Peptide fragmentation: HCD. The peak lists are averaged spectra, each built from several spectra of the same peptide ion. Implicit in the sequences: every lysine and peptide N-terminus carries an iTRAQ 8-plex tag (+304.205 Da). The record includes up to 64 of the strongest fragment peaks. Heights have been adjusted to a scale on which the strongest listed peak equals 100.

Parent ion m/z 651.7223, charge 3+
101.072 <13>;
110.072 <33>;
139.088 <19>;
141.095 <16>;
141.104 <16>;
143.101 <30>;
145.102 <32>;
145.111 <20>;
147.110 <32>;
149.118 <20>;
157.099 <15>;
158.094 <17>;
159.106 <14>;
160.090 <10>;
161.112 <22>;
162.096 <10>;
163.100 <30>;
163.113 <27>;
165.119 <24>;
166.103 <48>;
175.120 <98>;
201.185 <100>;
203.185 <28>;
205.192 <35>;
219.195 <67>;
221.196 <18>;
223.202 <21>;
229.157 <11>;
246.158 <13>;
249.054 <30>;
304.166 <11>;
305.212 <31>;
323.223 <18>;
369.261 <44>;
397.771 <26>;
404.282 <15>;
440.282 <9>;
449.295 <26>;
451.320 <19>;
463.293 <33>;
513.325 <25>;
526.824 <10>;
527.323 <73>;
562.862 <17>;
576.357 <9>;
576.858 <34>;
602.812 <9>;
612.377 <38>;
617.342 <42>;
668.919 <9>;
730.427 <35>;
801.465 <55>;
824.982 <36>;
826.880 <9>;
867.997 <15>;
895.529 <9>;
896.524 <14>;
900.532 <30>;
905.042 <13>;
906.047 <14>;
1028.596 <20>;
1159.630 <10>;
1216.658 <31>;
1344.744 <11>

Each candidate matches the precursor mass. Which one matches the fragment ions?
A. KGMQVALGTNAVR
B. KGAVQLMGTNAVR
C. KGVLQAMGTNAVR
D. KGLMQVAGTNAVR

Option: A; peptide: KGMQVALGTNAVR. Matched fragment ions of the b and y series: 15 for A, 7 for B, 7 for C and 7 for D.

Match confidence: 0.99
Peak labels: 175.12 = y1 +R, 617.34 = y6, 730.43 = y7 +L, 801.47 = y8 +A, 900.53 = y9 +V, 1028.60 = y10 +Q, 1159.63 = y11 +M, 1216.66 = y12 +G, 369.26 = b1^2+ +K, 397.77 = b2^2+ +G, 463.29 = b3^2+ +M, 527.32 = b4^2+ +Q, 576.86 = b5^2+ +V, 612.38 = b6^2+ +A, 668.92 = b7^2+ +L, 158.09 = y1-17, 101.07 = Imm-Q, 305.21 = whole tag